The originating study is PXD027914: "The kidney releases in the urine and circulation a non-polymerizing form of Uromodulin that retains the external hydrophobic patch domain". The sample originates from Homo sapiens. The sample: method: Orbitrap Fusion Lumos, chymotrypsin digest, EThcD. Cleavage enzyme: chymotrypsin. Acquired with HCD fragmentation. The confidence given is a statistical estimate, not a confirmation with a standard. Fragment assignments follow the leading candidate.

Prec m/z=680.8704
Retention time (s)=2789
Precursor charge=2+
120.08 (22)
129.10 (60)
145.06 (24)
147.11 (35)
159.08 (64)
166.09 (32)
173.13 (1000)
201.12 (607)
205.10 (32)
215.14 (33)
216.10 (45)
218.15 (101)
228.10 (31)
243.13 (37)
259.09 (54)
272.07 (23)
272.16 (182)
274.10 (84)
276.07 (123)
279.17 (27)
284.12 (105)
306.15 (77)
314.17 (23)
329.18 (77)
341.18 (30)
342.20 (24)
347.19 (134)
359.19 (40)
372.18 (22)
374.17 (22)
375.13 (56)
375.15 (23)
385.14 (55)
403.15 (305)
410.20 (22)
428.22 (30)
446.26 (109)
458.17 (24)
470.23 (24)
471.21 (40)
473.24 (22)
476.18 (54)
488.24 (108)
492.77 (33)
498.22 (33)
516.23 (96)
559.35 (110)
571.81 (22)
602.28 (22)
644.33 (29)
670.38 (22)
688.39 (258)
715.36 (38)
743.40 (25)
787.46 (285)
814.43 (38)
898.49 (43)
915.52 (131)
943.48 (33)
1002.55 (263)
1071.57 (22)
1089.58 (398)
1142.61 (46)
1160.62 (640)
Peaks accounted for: 129.10 y1-H2O, 147.11 y1, 159.08 int AS, 173.13 a2, 201.12 b2, 215.14 int EL-CO, 216.10 int SQ, 218.15 y2, 243.13 int EL, 272.16 b3, 329.18 y3-H2O, 341.18 b4-H2O, 342.20 int VEL, 347.19 y3, 359.19 b4, 374.17 int ASSQ, 428.22 b5-H2O, 446.26 y4, 492.77 y9-H2O++, 559.35 y5, 571.81 y11-H2O++, 670.38 y6-H2O, 688.39 y6, 787.46 y7, 898.49 y8-NH3, 915.52 y8, 1002.55 y9, 1071.57 y10-H2O, 1089.58 y10, 1142.61 y11-H2O, 1160.62 y11
Putative peptide: SIASSQVELVEAK
Reliability: secure
Chemical formula: C58H101N15O22; Explained intensity: 74%; Species: Homo sapiens; Observed mass: 1359.726 Da; Cleavage: one end was not made by the enzyme